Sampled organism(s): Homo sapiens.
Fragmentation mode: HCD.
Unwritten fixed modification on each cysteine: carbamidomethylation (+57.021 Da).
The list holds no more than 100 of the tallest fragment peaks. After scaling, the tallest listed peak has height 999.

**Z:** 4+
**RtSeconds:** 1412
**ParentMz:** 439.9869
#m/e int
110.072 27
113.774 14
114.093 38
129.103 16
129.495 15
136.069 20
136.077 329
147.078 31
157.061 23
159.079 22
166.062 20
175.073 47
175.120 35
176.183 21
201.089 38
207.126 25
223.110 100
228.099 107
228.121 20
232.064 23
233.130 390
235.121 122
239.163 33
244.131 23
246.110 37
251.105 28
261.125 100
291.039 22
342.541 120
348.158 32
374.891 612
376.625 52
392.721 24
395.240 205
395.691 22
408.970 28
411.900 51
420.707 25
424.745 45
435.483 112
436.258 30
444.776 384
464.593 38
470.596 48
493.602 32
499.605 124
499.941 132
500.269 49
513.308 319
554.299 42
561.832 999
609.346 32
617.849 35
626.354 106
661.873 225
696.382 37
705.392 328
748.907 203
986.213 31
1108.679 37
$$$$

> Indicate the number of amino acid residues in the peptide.
The peptide is 16 residues long.

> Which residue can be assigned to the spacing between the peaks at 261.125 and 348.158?
A residue mass of 87.032, that of serine (S), matches the observed gap of 87.033.

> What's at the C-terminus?
That is arginine (R).

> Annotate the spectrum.
imm(H)	110.072
imm(Y)	136.077
int. SS-28	147.078
int. SS-18	157.061
int. SA	159.079
int. SS	175.073
y1	175.120
int. AE	201.089
int. PH-28	207.126
int. YS-28	223.110
int. SSA-18	228.099
a2	233.130
int. PH	235.121
int. VSG	244.131
int. SSA	246.110
int. YS	251.105
b2	261.125
y9^3	342.541
b3	348.158
y10^3	374.891
y7^2	395.240
p-18^4	435.483
y8-17^2	436.258
y8^2	444.776
y13^3	470.596
y14^3	499.605
y14^3 M+1	499.941
y9^2	513.308
y10^2	561.832
y11^2	626.354
y12^2	661.873
y13-18^2	696.382
y13^2	705.392
y14^2	748.907

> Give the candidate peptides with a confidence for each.
PYSSAEPHVSGVKRSR
Probability: 0.99

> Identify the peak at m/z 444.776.
That's y8^2 at m/z 444.776, in other words the last 8 residues (VSGVKRSR), charge 2+.

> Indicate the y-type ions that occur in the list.
y1, y7, y8, y9, y10, y11, y12, y13 and y14.

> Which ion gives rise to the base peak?
What appears at m/z 561.832 is y10^2, namely the last 10 residues (PHVSGVKRSR), charge 2+.